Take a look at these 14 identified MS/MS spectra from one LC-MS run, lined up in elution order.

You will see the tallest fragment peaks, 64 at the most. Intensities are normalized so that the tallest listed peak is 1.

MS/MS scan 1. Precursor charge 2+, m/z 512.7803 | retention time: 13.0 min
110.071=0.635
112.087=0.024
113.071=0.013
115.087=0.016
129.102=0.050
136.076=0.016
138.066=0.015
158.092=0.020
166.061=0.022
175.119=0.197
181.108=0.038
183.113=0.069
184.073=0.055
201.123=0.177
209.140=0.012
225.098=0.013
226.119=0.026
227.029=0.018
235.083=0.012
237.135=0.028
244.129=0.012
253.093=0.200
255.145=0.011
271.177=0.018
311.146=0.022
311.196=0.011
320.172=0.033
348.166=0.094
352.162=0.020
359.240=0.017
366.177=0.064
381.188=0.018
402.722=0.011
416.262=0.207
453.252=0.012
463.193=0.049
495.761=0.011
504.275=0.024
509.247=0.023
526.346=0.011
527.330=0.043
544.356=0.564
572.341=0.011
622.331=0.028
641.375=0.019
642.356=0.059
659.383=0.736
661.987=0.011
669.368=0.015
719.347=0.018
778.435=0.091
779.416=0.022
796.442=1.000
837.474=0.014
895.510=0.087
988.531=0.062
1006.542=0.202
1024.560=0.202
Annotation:
immonium H	110.071
immonium R-17	112.087
y1-17	158.092
y1	175.119
a2	201.123
int VH-28	209.140
int HD-28	225.098
int VH	237.135
int DK	244.129
int HD	253.093
y2-17	271.177
b3-18	348.166
int VHD	352.162
y3	359.240
b3	366.177
int HDK	381.188
y4	416.262
b4-18	463.193
y5-17	527.330
y5	544.356
y6-18	641.375
y6-17	642.356
y6	659.383
b7-18	719.347
y7-18	778.435
y7-17	779.416
y7	796.442
y8	895.510
prec	1024.560
Sequence: EVHDKGALR, 0.99
Explained intensity: 84%

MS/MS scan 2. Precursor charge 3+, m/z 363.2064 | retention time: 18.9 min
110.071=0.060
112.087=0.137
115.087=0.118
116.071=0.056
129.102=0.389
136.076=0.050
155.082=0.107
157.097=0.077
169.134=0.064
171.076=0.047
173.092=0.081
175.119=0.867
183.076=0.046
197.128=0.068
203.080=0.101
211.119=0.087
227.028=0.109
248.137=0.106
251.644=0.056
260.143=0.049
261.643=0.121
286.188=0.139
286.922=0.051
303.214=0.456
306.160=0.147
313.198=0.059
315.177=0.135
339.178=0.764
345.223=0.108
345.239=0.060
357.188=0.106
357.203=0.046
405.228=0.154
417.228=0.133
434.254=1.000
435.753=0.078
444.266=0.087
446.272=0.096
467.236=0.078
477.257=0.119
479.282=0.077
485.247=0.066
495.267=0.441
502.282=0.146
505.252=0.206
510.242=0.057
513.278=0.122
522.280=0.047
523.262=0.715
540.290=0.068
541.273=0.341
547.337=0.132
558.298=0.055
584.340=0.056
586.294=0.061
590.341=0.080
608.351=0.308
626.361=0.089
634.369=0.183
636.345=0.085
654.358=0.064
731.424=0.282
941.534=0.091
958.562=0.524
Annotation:
immonium R-17	112.087
a2	173.092
y1	175.119
b2-18	183.076
int MK	260.143
y2-17	286.188
y2	303.214
b3-18	339.178
b3	357.188
prec-18^3+	357.203
y3-17	417.228
y3	434.254
y7-17^2+	435.753
y7^2+	444.266
a5	513.278
b5-18	523.262
b5	541.273
y4	547.337
a6	626.361
y5	634.369
b6-18	636.345
b6	654.358
y6	731.424
y8-17	941.534
y8	958.562
Sequence: EARPSIMKR, 0.99
Explained intensity: 61%

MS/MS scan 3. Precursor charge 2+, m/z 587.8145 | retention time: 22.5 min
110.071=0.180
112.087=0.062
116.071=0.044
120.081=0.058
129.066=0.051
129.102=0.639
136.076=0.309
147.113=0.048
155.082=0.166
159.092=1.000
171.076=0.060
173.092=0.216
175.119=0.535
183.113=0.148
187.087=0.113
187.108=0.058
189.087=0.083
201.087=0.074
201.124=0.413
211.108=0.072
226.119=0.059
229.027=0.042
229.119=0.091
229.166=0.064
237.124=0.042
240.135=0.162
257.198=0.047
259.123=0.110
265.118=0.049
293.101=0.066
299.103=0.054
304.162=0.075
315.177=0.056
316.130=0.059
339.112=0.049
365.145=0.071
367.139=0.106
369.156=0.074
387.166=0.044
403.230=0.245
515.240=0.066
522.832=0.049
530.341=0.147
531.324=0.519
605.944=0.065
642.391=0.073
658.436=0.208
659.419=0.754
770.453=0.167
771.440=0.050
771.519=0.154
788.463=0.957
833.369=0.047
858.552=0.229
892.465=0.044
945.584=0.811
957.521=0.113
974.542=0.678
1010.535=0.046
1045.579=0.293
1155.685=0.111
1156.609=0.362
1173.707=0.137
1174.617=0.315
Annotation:
immonium R-17	112.087
immonium W	159.092
a2	173.092
y1	175.119
b2	201.087
int VE-28	201.124
int VE-18	211.108
int VE	229.119
int KK	257.198
y2	304.162
int WE	316.130
b3-18	369.156
b3	387.166
y3	403.230
y4	531.324
y5-17	642.391
y5	659.419
y6-18	770.453
y6-17	771.440
y6	788.463
y7-17	957.521
y7	974.542
y8	1045.579
prec	1174.617
Sequence: EAWEKKVER, 0.99
Explained intensity: 56%

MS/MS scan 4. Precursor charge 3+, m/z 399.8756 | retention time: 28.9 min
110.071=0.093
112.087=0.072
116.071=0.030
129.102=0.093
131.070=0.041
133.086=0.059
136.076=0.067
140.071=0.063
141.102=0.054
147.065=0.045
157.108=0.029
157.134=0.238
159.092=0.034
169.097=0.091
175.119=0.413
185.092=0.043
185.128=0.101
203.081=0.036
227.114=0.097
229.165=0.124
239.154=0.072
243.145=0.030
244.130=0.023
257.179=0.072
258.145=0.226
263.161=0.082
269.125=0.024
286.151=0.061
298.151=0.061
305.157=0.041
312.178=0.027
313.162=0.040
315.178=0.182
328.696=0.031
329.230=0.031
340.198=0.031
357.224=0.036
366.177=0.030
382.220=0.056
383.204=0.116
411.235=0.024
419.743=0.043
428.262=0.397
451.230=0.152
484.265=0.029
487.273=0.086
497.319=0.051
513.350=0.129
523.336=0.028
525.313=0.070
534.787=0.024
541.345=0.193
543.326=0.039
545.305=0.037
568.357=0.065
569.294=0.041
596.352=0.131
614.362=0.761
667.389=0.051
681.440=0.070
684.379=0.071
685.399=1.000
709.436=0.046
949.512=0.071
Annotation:
immonium H	110.071
immonium R-17	112.087
y1-18	157.108
immonium W	159.092
y1	175.119
y2	312.178
y6-17^2+	411.235
y6^2+	419.743
y7^2+	484.265
y8^2+	534.787
y4	569.294
y7-18	949.512
Sequence: ETELRAWHR, 0.90
Explained intensity: 13%

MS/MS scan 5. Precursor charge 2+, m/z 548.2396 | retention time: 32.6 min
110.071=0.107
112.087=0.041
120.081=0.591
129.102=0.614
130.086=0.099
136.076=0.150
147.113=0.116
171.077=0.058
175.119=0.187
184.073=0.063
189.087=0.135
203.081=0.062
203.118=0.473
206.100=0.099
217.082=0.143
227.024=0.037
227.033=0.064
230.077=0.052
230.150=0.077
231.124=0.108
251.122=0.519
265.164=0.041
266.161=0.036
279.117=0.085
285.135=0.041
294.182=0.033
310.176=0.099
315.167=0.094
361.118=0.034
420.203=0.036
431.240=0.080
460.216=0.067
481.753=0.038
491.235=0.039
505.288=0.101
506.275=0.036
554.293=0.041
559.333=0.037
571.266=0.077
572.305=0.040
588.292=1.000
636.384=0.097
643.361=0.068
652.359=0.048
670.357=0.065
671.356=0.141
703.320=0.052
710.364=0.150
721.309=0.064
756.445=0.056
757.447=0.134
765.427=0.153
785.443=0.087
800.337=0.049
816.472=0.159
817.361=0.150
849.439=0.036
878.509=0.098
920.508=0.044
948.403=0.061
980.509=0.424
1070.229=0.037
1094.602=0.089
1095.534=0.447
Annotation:
immonium R-17	112.087
immonium F	120.081
y1	175.119
a2	251.122
b2	279.117
int MND	361.118
y3	420.203
y4	491.235
y5-17	571.266
y5	588.292
y6	703.320
y7-17	800.337
y7	817.361
y8	948.403
Sequence: FMNDPAMNR, 0.99
Explained intensity: 34%

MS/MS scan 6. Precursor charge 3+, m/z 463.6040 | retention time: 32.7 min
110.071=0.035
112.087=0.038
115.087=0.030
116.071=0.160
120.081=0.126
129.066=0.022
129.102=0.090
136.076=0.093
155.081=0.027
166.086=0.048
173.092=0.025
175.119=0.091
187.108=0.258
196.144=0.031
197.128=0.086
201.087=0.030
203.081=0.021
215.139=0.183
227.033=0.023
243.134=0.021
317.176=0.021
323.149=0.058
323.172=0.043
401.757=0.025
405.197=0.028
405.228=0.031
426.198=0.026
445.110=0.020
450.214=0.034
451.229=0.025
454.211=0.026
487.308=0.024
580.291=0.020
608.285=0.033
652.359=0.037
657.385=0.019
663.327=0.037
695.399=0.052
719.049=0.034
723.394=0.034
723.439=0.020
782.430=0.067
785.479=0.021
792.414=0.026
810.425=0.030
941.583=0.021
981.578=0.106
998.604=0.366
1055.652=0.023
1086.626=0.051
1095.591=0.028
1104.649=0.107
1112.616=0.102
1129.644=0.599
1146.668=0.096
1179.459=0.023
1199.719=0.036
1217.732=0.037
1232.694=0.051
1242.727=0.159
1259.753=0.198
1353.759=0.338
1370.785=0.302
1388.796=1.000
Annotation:
immonium R-17	112.087
y1	175.119
a2	215.139
b2	243.134
y6^2+	401.757
y3	405.228
y5-17	657.385
y6-17	785.479
y7-17	941.583
y8-17	998.604
y9-17	1129.644
y9	1146.668
y10-17	1242.727
y10	1259.753
prec	1388.796
Sequence: ELMGRKLRVMR, 0.99
Explained intensity: 49%

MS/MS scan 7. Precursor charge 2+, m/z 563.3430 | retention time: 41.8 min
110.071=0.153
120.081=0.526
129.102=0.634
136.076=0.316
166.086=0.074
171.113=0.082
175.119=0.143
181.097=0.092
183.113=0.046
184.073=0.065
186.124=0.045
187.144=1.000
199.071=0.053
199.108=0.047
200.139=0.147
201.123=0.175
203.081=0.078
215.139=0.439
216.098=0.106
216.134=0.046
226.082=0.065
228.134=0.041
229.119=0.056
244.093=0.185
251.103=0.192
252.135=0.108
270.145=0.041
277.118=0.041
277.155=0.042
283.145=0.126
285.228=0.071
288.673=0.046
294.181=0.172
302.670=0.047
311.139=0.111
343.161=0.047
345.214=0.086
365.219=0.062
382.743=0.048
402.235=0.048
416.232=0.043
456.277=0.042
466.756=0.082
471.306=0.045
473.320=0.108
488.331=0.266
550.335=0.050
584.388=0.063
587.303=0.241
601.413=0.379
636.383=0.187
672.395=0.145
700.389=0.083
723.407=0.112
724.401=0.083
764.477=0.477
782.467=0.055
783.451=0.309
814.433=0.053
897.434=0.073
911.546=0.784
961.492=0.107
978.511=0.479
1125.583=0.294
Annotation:
immonium F	120.081
y1-18	129.102
immonium Y	136.076
int LG	171.113
int GK	186.124
a2	187.144
b2	215.139
int YL	277.155
int FY-28	283.145
int FY	311.139
y6^2+	382.743
y7^2+	456.277
y4-17	471.306
y4	488.331
y5-17	584.388
y5	601.413
y6	764.477
y7	911.546
Sequence: TLFYLGKRK, 0.99
Explained intensity: 52%

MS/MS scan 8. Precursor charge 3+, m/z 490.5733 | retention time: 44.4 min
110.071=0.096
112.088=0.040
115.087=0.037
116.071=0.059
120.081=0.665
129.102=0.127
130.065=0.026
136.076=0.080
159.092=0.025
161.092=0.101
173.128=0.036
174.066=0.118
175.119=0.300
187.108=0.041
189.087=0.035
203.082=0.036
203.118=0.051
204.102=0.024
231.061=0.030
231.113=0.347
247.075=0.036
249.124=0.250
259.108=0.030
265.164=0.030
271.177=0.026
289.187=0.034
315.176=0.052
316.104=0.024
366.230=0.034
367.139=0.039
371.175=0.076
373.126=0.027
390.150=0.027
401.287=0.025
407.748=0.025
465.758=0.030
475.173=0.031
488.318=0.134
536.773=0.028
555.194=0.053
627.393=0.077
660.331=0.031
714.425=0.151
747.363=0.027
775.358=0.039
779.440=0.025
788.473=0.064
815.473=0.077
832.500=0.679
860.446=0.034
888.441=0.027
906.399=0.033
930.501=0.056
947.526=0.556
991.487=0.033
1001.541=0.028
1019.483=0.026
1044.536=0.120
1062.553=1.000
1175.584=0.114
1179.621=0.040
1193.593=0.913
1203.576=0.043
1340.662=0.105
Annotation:
immonium R-17	112.088
immonium F	120.081
int TS-28	161.092
y1	175.119
int TS	189.087
int DD	231.061
int MD	247.075
a2	249.124
b2-18	259.108
y2-17	271.177
y6^2+	366.230
b3-18	390.150
y3	401.287
y7-18^2+	407.748
y8-17^2+	465.758
y4	488.318
y5-17	627.393
y6-17	714.425
y7-17	815.473
y7	832.500
y8-17	930.501
y8	947.526
y9-18	1044.536
y9	1062.553
y10-18	1175.584
y10	1193.593
y11	1340.662
Sequence: EFMDDTSRSIIR, 0.99
Explained intensity: 74%

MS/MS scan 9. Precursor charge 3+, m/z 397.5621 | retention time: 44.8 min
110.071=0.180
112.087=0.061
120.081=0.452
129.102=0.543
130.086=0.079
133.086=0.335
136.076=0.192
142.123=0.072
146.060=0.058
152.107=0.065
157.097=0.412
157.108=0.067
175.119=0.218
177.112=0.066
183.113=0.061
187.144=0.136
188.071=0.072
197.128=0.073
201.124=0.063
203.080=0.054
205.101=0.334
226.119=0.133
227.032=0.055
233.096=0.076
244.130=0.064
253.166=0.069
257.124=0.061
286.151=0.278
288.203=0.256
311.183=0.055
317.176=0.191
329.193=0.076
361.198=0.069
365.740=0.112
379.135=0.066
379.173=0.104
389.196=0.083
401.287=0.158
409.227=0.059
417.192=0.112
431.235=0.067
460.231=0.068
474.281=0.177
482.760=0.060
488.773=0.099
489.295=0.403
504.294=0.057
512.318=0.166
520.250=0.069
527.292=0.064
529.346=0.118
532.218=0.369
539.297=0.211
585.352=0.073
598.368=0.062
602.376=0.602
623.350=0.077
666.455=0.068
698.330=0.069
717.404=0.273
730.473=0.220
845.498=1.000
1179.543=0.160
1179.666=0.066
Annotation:
immonium R-17	112.087
y1-18	129.102
y1-17	130.086
a2	187.144
b2-18	197.128
b5-18^2+	286.151
y5^2+	365.740
y7^2+	488.773
y3	489.295
y8^2+	539.297
y4-17	585.352
y4	602.376
y5	730.473
y6	845.498
Sequence: LTMDKLWRK, 0.99
Explained intensity: 38%

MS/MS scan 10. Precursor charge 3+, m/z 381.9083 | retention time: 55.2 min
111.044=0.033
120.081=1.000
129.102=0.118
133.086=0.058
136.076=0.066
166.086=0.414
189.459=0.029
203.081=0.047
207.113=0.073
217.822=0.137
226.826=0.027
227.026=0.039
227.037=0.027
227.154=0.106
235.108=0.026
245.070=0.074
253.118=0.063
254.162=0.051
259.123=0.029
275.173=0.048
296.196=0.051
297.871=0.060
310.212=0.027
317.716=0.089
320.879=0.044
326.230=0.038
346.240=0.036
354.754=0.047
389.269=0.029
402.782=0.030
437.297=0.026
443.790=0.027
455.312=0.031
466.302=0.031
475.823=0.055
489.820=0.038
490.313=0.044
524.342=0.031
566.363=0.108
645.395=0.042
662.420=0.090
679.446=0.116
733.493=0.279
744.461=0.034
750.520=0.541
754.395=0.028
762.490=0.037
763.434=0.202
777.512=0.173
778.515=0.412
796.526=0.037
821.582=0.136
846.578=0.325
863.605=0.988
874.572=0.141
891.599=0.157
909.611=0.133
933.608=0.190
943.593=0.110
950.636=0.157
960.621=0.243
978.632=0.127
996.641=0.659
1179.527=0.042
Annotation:
immonium F	120.081
y1	166.086
y2-18	235.108
y2	253.118
b4-17^2+	275.173
b7-18^2+	437.297
b8^2+	489.820
b4	566.363
b5-17	662.420
b5	679.446
a6	750.520
b6	778.515
a7	863.605
b7-17	874.572
b7	891.599
a8	950.636
b8-18	960.621
b8	978.632
Sequence: RRPRLVLSF, 0.99
Explained intensity: 54%

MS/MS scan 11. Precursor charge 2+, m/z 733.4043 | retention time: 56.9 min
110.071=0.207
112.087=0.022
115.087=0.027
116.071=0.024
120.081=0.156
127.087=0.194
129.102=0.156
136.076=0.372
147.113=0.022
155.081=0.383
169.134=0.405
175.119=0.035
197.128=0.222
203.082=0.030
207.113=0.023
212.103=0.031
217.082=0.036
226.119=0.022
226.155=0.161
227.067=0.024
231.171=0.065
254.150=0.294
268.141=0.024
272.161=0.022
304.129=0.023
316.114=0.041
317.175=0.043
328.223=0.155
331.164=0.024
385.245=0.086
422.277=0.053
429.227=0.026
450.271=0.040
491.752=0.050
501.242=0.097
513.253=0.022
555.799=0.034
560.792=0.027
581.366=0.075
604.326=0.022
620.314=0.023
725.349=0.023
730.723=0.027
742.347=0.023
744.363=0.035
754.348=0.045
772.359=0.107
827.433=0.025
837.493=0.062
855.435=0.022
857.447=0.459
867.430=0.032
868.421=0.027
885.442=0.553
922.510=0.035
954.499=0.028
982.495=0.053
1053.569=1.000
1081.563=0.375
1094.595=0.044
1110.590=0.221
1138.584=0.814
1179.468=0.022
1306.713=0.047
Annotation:
immonium R-17	112.087
b2	217.082
y2	231.171
int PVG	254.150
y3	328.223
y4	385.245
int PVGPV	450.271
b9^2+	491.752
b4	501.242
b11-18^2+	560.792
y6	581.366
a7	744.363
b7-18	754.348
b7	772.359
a8	857.447
b8-18	867.430
b8-17	868.421
b8	885.442
a9	954.499
b9	982.495
a10	1053.569
b10	1081.563
a11	1110.590
b11	1138.584
Sequence: SEQRPSSLPVGPVL, 0.99
Explained intensity: 60%

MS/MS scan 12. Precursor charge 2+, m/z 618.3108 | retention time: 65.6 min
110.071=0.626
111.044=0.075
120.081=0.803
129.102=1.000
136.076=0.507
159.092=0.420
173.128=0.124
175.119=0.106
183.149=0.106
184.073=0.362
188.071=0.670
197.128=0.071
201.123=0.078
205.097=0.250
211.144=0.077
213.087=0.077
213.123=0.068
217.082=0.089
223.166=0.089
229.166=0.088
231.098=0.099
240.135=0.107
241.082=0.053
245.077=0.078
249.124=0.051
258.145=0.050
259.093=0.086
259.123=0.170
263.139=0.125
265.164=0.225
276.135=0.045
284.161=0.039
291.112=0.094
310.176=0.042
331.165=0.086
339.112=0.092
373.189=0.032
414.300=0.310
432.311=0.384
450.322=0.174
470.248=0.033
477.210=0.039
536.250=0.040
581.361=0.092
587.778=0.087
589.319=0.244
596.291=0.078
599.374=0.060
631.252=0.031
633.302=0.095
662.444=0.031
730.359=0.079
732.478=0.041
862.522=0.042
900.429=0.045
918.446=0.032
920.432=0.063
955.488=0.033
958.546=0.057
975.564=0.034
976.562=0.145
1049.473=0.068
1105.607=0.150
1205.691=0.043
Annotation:
immonium W	159.092
y1	205.097
b2-18	240.135
b2	258.145
b6	730.359
b8-18	900.429
b8	918.446
Sequence: KETEEITSLW, 0.90
Explained intensity: 10%

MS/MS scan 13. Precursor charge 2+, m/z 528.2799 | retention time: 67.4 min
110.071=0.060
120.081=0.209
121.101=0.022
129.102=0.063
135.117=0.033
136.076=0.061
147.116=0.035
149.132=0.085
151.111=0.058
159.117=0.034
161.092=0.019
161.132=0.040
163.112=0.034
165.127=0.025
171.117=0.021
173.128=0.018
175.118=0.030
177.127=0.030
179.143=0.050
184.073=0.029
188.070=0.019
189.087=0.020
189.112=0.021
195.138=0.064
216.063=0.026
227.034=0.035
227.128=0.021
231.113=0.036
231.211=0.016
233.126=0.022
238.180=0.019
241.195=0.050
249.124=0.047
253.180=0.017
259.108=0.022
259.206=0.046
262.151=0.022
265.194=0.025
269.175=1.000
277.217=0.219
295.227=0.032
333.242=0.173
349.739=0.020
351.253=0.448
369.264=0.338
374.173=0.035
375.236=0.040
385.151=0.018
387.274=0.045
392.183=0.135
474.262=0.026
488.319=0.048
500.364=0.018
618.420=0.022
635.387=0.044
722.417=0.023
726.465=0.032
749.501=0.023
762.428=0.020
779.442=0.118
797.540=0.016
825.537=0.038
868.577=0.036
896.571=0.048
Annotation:
immonium F	120.081
y1	175.118
a2	249.124
b2-18	259.108
y2	262.151
y3	375.236
y4	488.319
y5	635.387
y6	722.417
y7	779.442
Sequence: EFGSFLLSR, 0.90
Explained intensity: 13%

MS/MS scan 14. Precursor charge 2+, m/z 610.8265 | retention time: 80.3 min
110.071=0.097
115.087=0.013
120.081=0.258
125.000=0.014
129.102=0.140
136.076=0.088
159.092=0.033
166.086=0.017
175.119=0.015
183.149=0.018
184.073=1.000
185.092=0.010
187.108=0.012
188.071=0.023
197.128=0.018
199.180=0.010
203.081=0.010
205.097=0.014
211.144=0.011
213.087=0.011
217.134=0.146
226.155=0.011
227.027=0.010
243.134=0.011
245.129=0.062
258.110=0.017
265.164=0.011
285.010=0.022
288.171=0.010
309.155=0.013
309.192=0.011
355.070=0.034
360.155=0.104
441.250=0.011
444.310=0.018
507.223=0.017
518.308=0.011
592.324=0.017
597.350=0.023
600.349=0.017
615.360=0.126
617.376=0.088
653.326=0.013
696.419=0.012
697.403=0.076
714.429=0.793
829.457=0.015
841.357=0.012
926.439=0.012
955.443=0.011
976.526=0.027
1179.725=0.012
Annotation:
immonium F	120.081
int DP-28	185.092
int DP	213.087
a2	217.134
b2	245.129
y5^2+	309.192
int PFD	360.155
int PPFV	441.250
b4	507.223
int PPFVR	597.350
y5-17	600.349
y5	617.376
y6-17	697.403
y6	714.429
y7	829.457
y8	976.526
Sequence: FPFDPPFVRV, 0.90
Explained intensity: 47%

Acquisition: The sample derives from Homo sapiens. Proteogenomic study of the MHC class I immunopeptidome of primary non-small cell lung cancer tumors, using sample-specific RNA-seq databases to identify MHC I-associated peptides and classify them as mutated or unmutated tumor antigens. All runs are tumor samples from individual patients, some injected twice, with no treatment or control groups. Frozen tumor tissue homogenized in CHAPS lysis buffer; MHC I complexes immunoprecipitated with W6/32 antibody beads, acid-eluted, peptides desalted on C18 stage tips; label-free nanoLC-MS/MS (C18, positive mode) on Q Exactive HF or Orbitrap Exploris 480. The sample: material: lung tumor tissue; clinical group: non-small cell lung carcinoma; extract: MHC class I immunoprecipitation (W6/32), eluted peptides. Proteolytic digestion was not part of the sample preparation.